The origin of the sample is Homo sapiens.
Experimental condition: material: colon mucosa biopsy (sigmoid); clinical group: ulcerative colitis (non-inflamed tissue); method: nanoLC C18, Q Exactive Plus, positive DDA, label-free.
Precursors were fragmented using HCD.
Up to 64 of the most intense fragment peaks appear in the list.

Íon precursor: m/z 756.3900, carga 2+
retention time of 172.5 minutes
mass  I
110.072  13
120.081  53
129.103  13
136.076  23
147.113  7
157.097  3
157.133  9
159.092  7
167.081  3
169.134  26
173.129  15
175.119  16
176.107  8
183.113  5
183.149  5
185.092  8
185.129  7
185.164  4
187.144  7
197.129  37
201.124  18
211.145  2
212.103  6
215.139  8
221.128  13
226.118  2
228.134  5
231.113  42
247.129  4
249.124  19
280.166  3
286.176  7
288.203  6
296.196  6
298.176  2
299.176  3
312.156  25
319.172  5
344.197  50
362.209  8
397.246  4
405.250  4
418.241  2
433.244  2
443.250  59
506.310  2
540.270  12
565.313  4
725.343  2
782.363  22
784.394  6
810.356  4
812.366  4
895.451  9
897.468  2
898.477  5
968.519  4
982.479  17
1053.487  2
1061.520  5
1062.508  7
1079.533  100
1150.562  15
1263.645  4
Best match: FTLAPSLGC(cam)FVGSR, high, 99%
PTMs: carbamidomethylation on C9
Chemical formula: C68H106N18O19S
Calculated monoisotopic mass: 1510.7602 Da
Matched intensity: 69%
Cleavages seen: 11 of 13
From protein: Translocator protein (TSPO, P30536)
Protein positions: 11-24
Organism: Homo sapiens
Precursor neutral mass: 1510.765 Da
Order taken from the database: F1-T2, G12-S13
Fragment assignments: {"y1 +R": 175.119, "y3 +GS": 319.172, "y4 +V": 418.241, "y5 +F": 565.313, "y6 +C(cam)": 725.343, "y7 +G": 782.363, "y8 +L": 895.451, "y9 +S": 982.479, "y10 +P": 1079.533, "y10 2+": 540.270, "y11 +A": 1150.562, "y12 +L": 1263.645, "b2 +FT": 249.124, "b3 +L": 362.209, "b4 +A": 433.244, "y10-H2O": 1061.520, "y10-NH3": 1062.508, "b2-H2O": 231.113, "b3-H2O": 344.197, "a2": 221.128, "a4": 405.250, "int VG-CO": 129.103, "int VG": 157.097, "int LA-CO": 157.133, "int PS-H2O": 167.081, "int SL-CO": 173.129, "int SL-H2O": 183.113, "int PS": 185.092, "int LA": 185.129, "int TL-CO": 187.144, "int TL-H2O": 197.129, "int SL": 201.124, "int TL": 215.139, "int PSL-H2O": 280.166, "int TLA": 286.176, "int PSL": 298.176, "imm(F)": 120.081}